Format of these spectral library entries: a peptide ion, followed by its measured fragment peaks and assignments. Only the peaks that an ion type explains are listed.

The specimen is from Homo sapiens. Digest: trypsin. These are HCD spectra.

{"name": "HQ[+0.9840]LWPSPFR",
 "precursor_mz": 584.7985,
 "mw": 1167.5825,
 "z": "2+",
 "mz": [603.33, 902.49, 267.11, 110.07, 789.40, 1031.53, 362.18, 380.19, 239.11, 249.10, 566.27, 402.21, 732.35, 175.12, 120.08, 538.28, 506.27, 575.79, 159.09, 419.24, 1013.53],
 "rel": [999, 924, 701, 650, 519, 471, 413, 264, 209, 182, 122, 120, 111, 106, 103, 85, 74, 72, 29, 27, 25],
 "ion": ["y5", "y7", "b2", "imm H", "y6", "y8", "b3-18", "b3", "a2", "b2-18", "b4", "y3-17", "b6-18", "y1", "imm F", "a4", "y4", "prec-18(2+)", "imm W", "y3", "y8-18"]}
Estimated probability: 99%

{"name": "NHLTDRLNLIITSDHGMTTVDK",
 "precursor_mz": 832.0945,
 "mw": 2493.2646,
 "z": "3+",
 "mz": [539.29, 252.11, 595.84, 482.75, 826.42, 262.14, 1122.09, 888.42, 235.08, 751.37, 1190.66, 1090.48, 1174.59, 1077.58, 365.19, 826.09, 530.78, 1065.55, 147.11, 444.72, 652.38, 596.27, 110.07, 1058.54, 1003.45, 1303.75, 130.09, 129.10, 474.24, 1606.86, 957.51, 563.31, 794.08, 966.49, 900.97, 462.26, 1108.06, 964.50, 361.21, 545.75, 872.46, 1113.08, 1008.01, 581.27, 693.90],
 "rel": [999, 598, 543, 433, 412, 335, 326, 315, 296, 285, 244, 231, 215, 204, 203, 199, 199, 189, 185, 180, 177, 151, 137, 128, 128, 127, 123, 115, 113, 108, 103, 92, 90, 89, 89, 83, 82, 81, 79, 77, 76, 70, 69, 62, 60],
 "ion": ["b9(2+)", "b2", "b10(2+)", "b8(2+)", "prec-17(3+)", "y2", "y20(2+)", "y8", "b2-17", "y7", "b10", "y10", "b21(2+)", "b9", "b3", "prec-18(3+)", "b9-17(2+)", "y19(2+)", "y1", "y8(2+)", "b11(2+)", "y11(2+)", "imm H", "b19-18(2+)", "y9", "b11", "y1-17", "y1-18", "b8-17(2+)", "b14", "y17(2+)", "y5", "y21(3+)", "b17(2+)", "b16(2+)", "y4", "b20-18(2+)", "b8", "y3", "y10(2+)", "b15(2+)", "y20-18(2+)", "b18-18(2+)", "b5", "b12-18(2+)"]}
Estimated probability: 99%

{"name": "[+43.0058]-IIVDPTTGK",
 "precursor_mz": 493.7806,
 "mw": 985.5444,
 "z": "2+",
 "mz": [503.28, 129.10, 717.38, 157.10, 830.46, 618.31, 270.18, 185.16, 485.27, 305.18, 406.23, 213.16, 328.19, 204.13, 215.10, 699.37, 369.25, 252.14, 242.19, 130.09, 147.11, 600.30],
 "rel": [999, 916, 855, 651, 554, 472, 256, 114, 101, 91, 56, 46, 41, 24, 23, 21, 17, 16, 15, 13, 13, 12],
 "ion": ["y5", "a1", "y7", "b1", "y8", "y6", "b2", "int(IV-28)", "prec-17(2+)", "y3", "y4", "int(IV)", "int(IVD)", "y2", "int(VD)", "y7-18", "b3", "y5(2+)", "a2", "y1-17", "y1", "y6-18"]}
Estimated probability: 99%